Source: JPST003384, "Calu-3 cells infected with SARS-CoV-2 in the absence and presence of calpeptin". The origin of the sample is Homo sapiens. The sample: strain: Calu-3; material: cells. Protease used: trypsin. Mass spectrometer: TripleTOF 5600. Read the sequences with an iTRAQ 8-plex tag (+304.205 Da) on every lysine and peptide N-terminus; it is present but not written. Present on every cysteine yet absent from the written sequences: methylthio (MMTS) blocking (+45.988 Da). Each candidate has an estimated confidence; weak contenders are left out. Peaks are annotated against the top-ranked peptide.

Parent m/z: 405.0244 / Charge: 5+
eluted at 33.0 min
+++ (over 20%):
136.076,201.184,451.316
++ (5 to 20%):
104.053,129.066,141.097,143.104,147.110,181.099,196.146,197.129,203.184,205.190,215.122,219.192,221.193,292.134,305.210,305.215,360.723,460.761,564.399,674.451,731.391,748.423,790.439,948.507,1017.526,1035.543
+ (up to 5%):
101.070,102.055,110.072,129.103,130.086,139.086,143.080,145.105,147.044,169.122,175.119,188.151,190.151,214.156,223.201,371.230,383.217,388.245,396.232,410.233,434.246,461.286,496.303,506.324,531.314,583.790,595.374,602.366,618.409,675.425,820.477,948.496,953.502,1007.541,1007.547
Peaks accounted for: 451.32: y1; 564.40: y2; 748.42: b4; 410.23: b5++; 948.51: b6; 583.79: b8++; 674.45: y3-H2O; 675.43: y3-NH3; 531.31: b2-NH3; 731.39: b4-NH3; 1017.53: b7-H2O; 101.07: Imm-Q; 102.06: Imm-E; 104.05: Imm-M; 136.08: Imm-Y; 305.21: tag ion
Top hit: SRAEAESMYQIK, almost certain, 99%
PTMs: only the fixed ones
Monoisotopic mass: 2020.0873 Da
Mass error: -0.8 ppm
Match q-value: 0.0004
From protein: Keratin, type II cytoskeletal 8 (KRT8, P05787)
Protein positions: 274-285